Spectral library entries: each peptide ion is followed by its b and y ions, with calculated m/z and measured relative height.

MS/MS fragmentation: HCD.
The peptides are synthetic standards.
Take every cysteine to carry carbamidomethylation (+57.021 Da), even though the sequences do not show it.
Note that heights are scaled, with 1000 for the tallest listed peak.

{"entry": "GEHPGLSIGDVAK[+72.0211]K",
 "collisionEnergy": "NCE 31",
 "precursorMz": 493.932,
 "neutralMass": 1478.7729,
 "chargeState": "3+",
 "ions": {"963.453": [141, "b10"],"889.499": [23, "y8"],"848.426": [17, "b9"],"802.467": [61, "y7"],"791.405": [83, "b8"],"689.383": [1000, "y6"],"678.321": [593, "b7"],"667.341": [26, "b13^2+"],"647.362": [28, "y12^2+"],"632.361": [258, "y5"],"591.289": [207, "b6"],"531.764": [18, "b11^2+"],"517.334": [249, "y4"],"482.230": [52, "b10^2+"],"478.204": [86, "b5"],"424.717": [37, "b9^2+"],"421.183": [43, "b4"],"418.266": [492, "y3"],"401.737": [118, "y7^2+"],"396.206": [33, "b8^2+"],"347.229": [296, "y2"],"345.195": [42, "y6^2+"],"324.130": [196, "b3"],"316.684": [32, "y5^2+"],"259.171": [120, "y4^2+"],"187.071": [30, "b2"],"147.113": [302, "y1"]}}

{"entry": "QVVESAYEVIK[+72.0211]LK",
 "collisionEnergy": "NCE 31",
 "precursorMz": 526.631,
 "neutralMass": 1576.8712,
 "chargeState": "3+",
 "ions": {"1251.683": [4, "y10"],"1122.641": [2, "y9"],"1118.573": [10, "b10"],"1005.489": [5, "b9"],"964.571": [101, "y7"],"906.420": [128, "b8"],"801.508": [449, "y6"],"777.378": [129, "b7"],"725.414": [1, "y12^2+"],"672.465": [763, "y5"],"659.848": [15, "b11^2+"],"614.314": [238, "b6"],"573.397": [1000, "y4"],"561.824": [8, "y9^2+"],"543.277": [52, "b5"],"518.308": [5, "y8^2+"],"482.789": [22, "y7^2+"],"460.313": [792, "y3"],"456.245": [96, "b4"],"336.736": [72, "y5^2+"],"327.203": [96, "b3"],"287.202": [82, "y4^2+"],"260.197": [306, "y2"],"228.134": [149, "b2"],"147.113": [217, "y1"]}}

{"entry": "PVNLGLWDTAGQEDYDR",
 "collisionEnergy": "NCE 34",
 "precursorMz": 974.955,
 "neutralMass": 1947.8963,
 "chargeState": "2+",
 "ions": {"1752.782": [100, "y15"],"1638.740": [143, "y14"],"1525.655": [498, "y13"],"1468.634": [191, "y12"],"1355.550": [660, "y11"],"1169.471": [535, "y10"],"1054.444": [596, "y9"],"953.396": [177, "y8"],"882.359": [291, "y7"],"825.337": [29, "y6"],"697.279": [35, "y5"],"594.361": [84, "b6"],"568.236": [165, "y4"],"481.277": [132, "b5"],"453.209": [388, "y3"],"424.255": [145, "b4"],"311.171": [1000, "b3"],"290.146": [45, "y2"],"197.128": [365, "b2"],"175.119": [418, "y1"]}}